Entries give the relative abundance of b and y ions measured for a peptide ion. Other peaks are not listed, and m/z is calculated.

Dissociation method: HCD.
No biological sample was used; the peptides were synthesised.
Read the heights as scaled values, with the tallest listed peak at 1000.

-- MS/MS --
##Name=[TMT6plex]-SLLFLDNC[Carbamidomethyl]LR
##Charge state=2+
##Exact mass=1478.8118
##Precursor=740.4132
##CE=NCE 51
Peak m/z;Int.;ion
175.119;650;y1
288.203;140;y2
317.202;1000;b1
430.286;920;b2
448.234;60;y3
543.370;830;b3
562.277;300;y4
677.304;20;y5
690.439;300;b4
790.388;10;y6
803.523;20;b5
918.550;60;b6
937.456;10;y7

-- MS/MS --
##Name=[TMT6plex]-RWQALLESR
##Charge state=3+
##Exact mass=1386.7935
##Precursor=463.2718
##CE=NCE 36
Peak m/z;Int.;ion
175.119;280;y1
193.639;100;b1++
252.642;20;y4++
262.151;1000;y2
286.679;40;b2++
350.708;120;b3++
386.227;190;b4++
386.271;50;b1
391.194;230;y3
442.769;470;b5++
499.311;390;b6++
504.278;480;y4
563.832;600;b7++
572.351;200;b2
607.348;110;b8++
617.362;430;y5
688.399;230;y6
700.409;30;b3
771.446;60;b4
816.457;60;y7
884.530;110;b5
997.614;30;b6
1002.537;70;y8

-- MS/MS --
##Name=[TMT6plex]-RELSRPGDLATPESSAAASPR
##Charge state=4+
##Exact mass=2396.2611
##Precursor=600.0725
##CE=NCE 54
Peak m/z;Int.;ion
175.119;562;y1
193.639;82;b1++
258.161;55;b2++
272.172;370;y2
291.182;14;b5+++
314.703;14;b3++
342.540;27;b7+++
358.219;41;b4++
359.204;219;y3
380.882;521;b8+++
386.271;151;b1
418.577;41;b9+++
430.241;411;y4
436.269;123;b5++
442.256;41;b10+++
501.278;479;y5
513.306;151;b7++
515.314;41;b2
570.820;1000;b8++
572.315;288;y6
627.362;110;b9++
659.347;151;y7
662.880;96;b10++
713.404;14;b11++
715.430;110;b4
746.379;178;y8
875.422;68;y9
972.474;27;y10
1025.605;14;b7
1063.556;27;b19++

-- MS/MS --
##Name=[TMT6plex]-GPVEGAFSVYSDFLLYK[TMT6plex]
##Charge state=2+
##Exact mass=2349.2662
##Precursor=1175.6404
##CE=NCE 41
Peak m/z;Int.;ion
287.192;750;b1
376.276;1000;y1
384.244;190;b2
483.313;530;b3
539.339;920;y2
612.355;740;b4
652.423;530;y3
669.377;610;b5
740.414;740;b6
765.507;180;y4
887.482;450;b7
912.576;240;y5
974.514;470;b8
1027.603;80;y6
1073.583;280;b9
1114.635;70;y7
1236.646;80;b10
1277.698;60;y8
1438.705;150;b12
1463.798;20;y10
1585.774;30;b13

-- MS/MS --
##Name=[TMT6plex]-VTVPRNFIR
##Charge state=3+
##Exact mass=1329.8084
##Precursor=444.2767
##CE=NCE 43
Peak m/z;Int.;ion
175.119;1000;y1
288.203;110;y2
329.239;660;b1
353.211;10;y5++
391.758;250;b5++
401.738;90;y6++
430.286;790;b2
435.271;130;y3
448.779;210;b6++
451.272;30;y7++
501.796;60;y8++
522.314;40;b7++
529.355;190;b3
549.314;150;y4
802.468;20;y6

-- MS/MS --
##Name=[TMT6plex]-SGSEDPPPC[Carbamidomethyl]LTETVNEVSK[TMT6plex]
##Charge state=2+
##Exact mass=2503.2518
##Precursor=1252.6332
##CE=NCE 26
Peak m/z;Int.;ion
317.202;10;b1
376.276;30;y1
461.256;10;b3
463.308;50;y2
562.376;30;y3
590.298;40;b4
691.419;10;y4
705.325;1000;b5
802.378;40;b6
805.462;30;y5
851.948;50;y13++
899.431;10;b7
900.474;130;y14++
904.530;20;y6
1005.578;30;y7
1134.620;10;y8
1235.668;40;y9
1348.752;20;y10
1605.836;40;y12
1702.888;40;y13
1799.941;350;y14

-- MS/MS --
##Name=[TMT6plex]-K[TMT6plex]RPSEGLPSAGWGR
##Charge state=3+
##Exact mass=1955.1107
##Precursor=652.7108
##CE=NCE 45
Peak m/z;Int.;ion
175.119;1000;y1
232.140;60;y2
372.268;50;b2++
422.227;130;y8++
475.241;80;y4
528.832;50;b5++
546.278;70;y5
557.343;130;b6++
587.428;50;b1
613.885;140;b7++
633.310;120;y6
705.927;110;b9++
730.363;290;y7
741.446;70;b10++
769.956;110;b11++
843.447;50;y8
900.469;290;y9
1029.511;60;y10
1213.596;260;y12

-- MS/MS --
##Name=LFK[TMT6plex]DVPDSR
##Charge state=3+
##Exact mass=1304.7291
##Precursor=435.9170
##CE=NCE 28
Peak m/z;Int.;ion
175.119;40;y1
237.619;150;y4++
261.160;70;b2
262.151;630;y2
309.712;80;b3++
367.226;220;b4++
377.178;40;y3
416.760;30;b5++
474.231;1000;y4
522.800;10;b7++
523.296;320;y7++
573.299;70;y5
596.830;130;y8++
618.418;50;b3
688.326;50;y6
733.445;120;b4
832.513;30;b5

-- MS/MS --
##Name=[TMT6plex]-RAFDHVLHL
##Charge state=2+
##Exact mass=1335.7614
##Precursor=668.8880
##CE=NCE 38
Peak m/z;Int.;ion
132.102;10;y1
269.161;1000;y2
360.206;460;b4++
382.245;170;y3
386.271;60;b1
428.735;650;b5++
478.269;510;b6++
481.313;30;y4
534.811;320;b7++
603.341;140;b8++
604.377;40;b3
618.372;60;y5
719.404;760;b4
856.463;260;b5
955.531;210;b6
1068.615;290;b7